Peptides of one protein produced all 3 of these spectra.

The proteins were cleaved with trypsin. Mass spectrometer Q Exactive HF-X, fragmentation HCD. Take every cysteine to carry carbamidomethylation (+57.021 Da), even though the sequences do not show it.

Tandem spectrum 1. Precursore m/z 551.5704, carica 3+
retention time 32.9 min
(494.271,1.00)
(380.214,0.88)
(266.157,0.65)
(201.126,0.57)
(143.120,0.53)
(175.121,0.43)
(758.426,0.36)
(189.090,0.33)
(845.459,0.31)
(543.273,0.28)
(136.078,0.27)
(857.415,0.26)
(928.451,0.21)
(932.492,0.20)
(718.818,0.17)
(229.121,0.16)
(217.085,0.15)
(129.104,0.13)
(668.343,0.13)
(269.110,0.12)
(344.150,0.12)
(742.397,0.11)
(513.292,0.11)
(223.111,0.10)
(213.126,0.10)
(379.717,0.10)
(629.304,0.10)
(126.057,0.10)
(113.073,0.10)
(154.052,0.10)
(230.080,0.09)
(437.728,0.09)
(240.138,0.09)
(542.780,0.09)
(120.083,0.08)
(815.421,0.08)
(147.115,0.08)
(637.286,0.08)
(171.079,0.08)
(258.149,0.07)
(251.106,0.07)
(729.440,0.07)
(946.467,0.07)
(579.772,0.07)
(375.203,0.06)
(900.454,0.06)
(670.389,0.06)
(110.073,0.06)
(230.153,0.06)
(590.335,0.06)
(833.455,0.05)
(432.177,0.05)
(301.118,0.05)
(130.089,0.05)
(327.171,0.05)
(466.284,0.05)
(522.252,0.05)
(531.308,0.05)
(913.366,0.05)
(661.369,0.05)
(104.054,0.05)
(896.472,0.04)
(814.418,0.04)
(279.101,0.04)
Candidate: SEYDDNNFSDRYK
How sure: high
Other possibilities: none
Fragment assignments: 189.090 = a2, 136.078 = immonium Y, 718.818 = y11(2+), 217.085 = b2, 129.104 = y1-H2O, 668.343 = y5, 120.083 = immonium F, 815.421 = y6, 147.115 = y1, 637.286 = y10(2+), 579.772 = y9(2+), 130.089 = y1-NH3, 466.284 = y3, 522.252 = y8(2+)
Likely interfering peptide: DIDLDRAER (2+), giving 175.121 = y1, 229.121 = b2, 344.150 = b3, 375.203 = y3, 531.308 = y4, 928.451 = b8

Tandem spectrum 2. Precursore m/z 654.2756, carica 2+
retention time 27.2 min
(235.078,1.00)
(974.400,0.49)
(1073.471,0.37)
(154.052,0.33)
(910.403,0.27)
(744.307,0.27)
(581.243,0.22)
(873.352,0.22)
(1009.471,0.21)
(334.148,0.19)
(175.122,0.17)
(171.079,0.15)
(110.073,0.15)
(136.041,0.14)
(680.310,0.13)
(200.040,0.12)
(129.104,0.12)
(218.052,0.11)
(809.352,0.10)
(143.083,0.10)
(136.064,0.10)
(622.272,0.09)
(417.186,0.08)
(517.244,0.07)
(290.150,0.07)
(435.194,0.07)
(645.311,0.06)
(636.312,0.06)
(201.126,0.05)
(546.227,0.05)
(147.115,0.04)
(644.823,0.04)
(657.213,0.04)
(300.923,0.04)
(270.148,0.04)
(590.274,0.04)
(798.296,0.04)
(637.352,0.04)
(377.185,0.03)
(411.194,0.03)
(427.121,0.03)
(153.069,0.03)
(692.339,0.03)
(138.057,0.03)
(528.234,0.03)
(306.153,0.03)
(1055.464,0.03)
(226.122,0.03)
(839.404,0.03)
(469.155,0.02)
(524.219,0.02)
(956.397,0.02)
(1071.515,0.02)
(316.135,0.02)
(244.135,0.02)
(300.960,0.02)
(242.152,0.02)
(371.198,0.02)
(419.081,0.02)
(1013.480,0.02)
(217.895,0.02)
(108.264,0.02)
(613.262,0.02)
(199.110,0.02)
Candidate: SM[Oxidation]VTEYGM[Oxidation]SDR
How sure: very high
Other possibilities: none
Fragment assignments: 235.078 = b2, 974.400 = y8, 1073.471 = y9, 910.403 = y8-CH4SO, 744.307 = y6, 581.243 = y5, 873.352 = y7, 1009.471 = y9-CH4SO, 334.148 = b3, 175.122 = y1, 171.079 = b2-CH4SO, 680.310 = y6-CH4SO, 809.352 = y7-CH4SO, 622.272 = p-CH4SO(2+), 417.186 = b4-H2O, 517.244 = y5-CH4SO, 290.150 = y2, 435.194 = b4, 201.126 = internal VT, 546.227 = b5-H2O, 270.148 = b3-CH4SO, 377.185 = y3, 528.234 = y9-H2O(2+), 306.153 = a3, 1055.464 = y9-H2O, 524.219 = y4, 956.397 = y8-H2O, 316.135 = b3-H2O, 371.198 = b4-CH4SO

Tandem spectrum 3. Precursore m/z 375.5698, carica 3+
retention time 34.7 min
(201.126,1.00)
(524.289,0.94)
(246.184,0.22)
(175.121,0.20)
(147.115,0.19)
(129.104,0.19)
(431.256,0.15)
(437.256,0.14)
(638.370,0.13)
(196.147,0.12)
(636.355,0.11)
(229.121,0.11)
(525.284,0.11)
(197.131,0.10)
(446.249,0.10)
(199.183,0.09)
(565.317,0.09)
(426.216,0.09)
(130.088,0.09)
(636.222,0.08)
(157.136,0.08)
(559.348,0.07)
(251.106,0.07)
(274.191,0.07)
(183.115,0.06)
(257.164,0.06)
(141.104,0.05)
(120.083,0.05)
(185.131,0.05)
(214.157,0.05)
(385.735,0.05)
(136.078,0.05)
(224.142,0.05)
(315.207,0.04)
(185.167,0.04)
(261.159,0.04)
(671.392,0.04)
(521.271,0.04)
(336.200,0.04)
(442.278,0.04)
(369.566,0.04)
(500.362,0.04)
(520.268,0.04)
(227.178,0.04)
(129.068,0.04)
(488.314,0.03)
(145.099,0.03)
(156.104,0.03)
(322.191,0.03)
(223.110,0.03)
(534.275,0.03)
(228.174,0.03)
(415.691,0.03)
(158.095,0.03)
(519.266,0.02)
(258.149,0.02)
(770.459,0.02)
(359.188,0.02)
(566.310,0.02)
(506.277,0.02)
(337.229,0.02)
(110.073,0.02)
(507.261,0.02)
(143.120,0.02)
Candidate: QILVGRPDVK
How sure: very high
Other possibilities: none
Fragment assignments: 246.184 = y2, 147.115 = y1, 129.104 = y1-H2O, 431.256 = b8-H2O(2+), 130.088 = y1-NH3, 214.157 = a2, 385.735 = y7(2+), 224.142 = b2-H2O, 671.392 = y6, 336.200 = y6(2+), 442.278 = y8(2+), 369.566 = p-H2O(3+), 228.174 = y2-H2O, 770.459 = y7, 337.229 = b3-H2O

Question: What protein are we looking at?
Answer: ATP-dependent zinc metalloprotease FtsH (ftsH, A0A4R9CGJ7, Carnobacterium divergens).

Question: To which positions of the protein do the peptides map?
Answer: QILVGRPDVK (353-362), SMVTEYGMSDR (537-547), SEYDDNNFSDRYK (712-724).

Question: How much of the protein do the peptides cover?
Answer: Residues covered: 34; residues in the protein: 724; coverage: 5%.